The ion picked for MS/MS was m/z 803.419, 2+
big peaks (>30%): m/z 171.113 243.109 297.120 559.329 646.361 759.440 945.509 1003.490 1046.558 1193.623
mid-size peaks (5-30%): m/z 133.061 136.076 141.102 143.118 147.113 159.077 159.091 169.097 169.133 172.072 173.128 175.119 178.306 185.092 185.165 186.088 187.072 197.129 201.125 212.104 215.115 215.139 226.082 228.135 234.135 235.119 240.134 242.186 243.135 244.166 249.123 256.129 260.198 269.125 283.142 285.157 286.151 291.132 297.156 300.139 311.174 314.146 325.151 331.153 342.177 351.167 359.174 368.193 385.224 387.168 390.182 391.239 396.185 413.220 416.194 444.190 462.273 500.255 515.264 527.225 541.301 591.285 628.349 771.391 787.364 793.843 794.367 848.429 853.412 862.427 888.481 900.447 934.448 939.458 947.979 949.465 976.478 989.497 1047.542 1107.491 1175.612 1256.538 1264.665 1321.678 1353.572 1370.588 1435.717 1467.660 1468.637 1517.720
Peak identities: none made
Rank 1: unidentified
Precursor neutral mass: 1604.823 Da

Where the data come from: Recorded for this sample: organism: Pseudodiploria clivosa; material: coral nubbin (tissue with skeleton). The peptides result from digestion with trypsin. Tandem mass spectra were obtained on Orbitrap Fusion Lumos.